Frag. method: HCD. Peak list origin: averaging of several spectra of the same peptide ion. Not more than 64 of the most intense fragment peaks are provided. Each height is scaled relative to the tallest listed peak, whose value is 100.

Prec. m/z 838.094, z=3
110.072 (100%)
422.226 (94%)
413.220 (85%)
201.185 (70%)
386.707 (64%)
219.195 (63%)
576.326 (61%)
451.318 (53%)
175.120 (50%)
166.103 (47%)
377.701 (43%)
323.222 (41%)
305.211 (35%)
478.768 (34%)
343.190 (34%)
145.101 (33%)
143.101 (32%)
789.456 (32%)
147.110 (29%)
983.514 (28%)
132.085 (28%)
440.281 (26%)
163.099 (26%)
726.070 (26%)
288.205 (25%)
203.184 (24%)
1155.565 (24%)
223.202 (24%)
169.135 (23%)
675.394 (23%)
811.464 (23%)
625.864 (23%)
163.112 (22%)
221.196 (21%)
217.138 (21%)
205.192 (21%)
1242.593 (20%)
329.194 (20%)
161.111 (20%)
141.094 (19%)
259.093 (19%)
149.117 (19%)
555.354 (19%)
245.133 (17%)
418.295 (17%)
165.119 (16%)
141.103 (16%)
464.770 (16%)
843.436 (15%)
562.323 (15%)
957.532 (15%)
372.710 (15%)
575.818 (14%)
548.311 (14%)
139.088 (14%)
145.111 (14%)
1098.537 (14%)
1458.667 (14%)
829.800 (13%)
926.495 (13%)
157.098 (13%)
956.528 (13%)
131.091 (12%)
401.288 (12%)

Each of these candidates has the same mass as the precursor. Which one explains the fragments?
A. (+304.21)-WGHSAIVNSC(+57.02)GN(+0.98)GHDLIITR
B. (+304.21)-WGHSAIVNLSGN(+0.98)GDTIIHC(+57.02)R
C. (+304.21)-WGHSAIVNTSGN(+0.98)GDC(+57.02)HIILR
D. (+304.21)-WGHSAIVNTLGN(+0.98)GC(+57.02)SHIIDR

C, sequence (+304.21)-WGHSAIVNTSGN(+0.98)GDC(+57.02)HIILR. The number of matched b and y ions is 8 for A, 8 for B, 16 for C and 9 for D.

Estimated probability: 99%
Fragment ions: 175.120 y1; 288.205 y2; 401.288 y3; 811.464 y6; 926.495 y7; 983.514 y8; 1098.537 y9; 1155.565 y10; 1242.593 y11; 548.311 b2; 343.190 b3++; 386.707 b4++; 843.436 b5; 422.226 b5++; 956.528 b6; 478.768 b6++; 377.701 b4-H2O++; 413.220 b5-H2O++; 576.326 b8-H2O++; 110.072 immonium H; 305.211 cleaved tag; 957.532 b6 isotope